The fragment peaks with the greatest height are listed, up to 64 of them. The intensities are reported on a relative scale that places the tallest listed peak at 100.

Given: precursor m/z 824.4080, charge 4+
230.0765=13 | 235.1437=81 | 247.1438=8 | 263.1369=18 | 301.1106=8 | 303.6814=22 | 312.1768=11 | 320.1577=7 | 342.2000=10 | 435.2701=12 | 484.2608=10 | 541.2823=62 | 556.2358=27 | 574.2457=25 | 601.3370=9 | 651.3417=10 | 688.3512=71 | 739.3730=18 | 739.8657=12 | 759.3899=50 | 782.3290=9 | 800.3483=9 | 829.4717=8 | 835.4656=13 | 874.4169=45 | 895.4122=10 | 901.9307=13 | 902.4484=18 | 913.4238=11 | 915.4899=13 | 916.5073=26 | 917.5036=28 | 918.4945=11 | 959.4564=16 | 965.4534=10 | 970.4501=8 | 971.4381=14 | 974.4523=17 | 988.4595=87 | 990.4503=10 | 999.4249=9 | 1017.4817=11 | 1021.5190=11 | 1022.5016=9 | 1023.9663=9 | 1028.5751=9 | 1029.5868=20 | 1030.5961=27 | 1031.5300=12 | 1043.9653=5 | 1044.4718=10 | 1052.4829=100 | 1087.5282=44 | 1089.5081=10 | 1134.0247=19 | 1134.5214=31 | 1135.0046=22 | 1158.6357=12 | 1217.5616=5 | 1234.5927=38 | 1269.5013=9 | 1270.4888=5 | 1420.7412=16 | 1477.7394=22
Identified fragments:
* 312.1768 = y2
* 484.2608 = y4
* 541.2823 = y5
* 688.3512 = y6
* 759.3899 = y7
* 874.4169 = y8
* 988.4595 = y9
* 1087.5282 = y10
* 1234.5927 = y11
* 1017.4817 = y19^2+
* 574.2457 = b5
* 800.3483 = b7
* 913.4238 = b8
* 970.4501 = b9
* 974.4523 = b18^2+
* 971.4381 = y9-NH3
* 1217.5616 = y11-NH3
* 556.2358 = b5-H2O
* 782.3290 = b7-H2O
* 895.4122 = b8-H2O
* 965.4534 = b18-H2O^2+
* 230.0765 = internal ND
* 247.1438 = internal FV
Proposed peptides:
1) ESKNDPELGKYWASLGDGIFVNDAFGTAHR (90%)
Calculated monoisotopic mass: 3293.5742 Da; Intensity explained: 45%; Bond coverage: 15 of 29; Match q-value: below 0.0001; From protein: Phosphoglycerate kinase (pgk, Q8DVV2); Species: Streptococcus mutans

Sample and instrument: Organism of origin: Streptococcus mutans serotype C. Experimental condition: material: cytoplasmic membrane; medium: Terleckyj defined medium; genotype: wild type. The protease used was trypsin. Measurements were performed with Q Exactive HF as the instrument.